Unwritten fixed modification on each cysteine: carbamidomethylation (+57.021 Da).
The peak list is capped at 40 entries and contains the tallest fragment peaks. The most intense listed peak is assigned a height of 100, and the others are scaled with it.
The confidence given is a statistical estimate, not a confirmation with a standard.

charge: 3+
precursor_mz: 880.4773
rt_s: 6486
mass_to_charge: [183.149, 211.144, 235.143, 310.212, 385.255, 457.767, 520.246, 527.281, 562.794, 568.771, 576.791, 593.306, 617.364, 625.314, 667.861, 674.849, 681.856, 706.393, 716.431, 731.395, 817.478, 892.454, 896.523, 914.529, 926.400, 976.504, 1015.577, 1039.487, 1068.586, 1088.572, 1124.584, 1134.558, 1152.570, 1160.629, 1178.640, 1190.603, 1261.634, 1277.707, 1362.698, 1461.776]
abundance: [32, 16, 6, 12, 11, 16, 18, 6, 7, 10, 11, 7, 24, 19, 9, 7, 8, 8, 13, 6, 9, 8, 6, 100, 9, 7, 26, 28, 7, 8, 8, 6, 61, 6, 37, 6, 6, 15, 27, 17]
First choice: LLNDHLGEM(ox)LPIVYTPTVGTAIQK
Est. probability: 0.99
Formula: C119H195N29O36S; Calculated mass: 2638.4040 Da; Explained intensity: 86%; Bonds covered: 13 of 23; Taxon: Bacillus atrophaeus; Measured neutral mass: 2638.410 Da
Peak annotations: 914.53 -> y(9); 1152.57 -> b(10); 1178.64 -> y(11); 183.15 -> int LP-CO; 1039.49 -> b(9); 1362.70 -> b(12); 1015.58 -> y(10); 617.36 -> y(6); 625.31 -> b(11)++; 520.25 -> b(9)++; 1461.78 -> b(13); 211.14 -> int LP; 457.77 -> y(9)++; 1277.71 -> y(12); 716.43 -> y(7); 310.21 -> int PIV; 576.79 -> b(10)++; 817.48 -> y(8); 681.86 -> b(12)++; 706.39 -> b(6); 1088.57 -> b(10)-CH4SO; 892.45 -> b(8); 593.31 -> b(5); 527.28 -> int PTVGTA; 731.40 -> b(13)++; 896.52 -> y(9)-H2O; 1134.56 -> b(10)-H2O; 1160.63 -> y(11)-H2O

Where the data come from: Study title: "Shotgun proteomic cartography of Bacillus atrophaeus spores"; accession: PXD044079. The sample is from Bacillus atrophaeus ATCC 9372. The peptides come from proteins digested with trypsin. Instrument for these spectra: Q Exactive HF.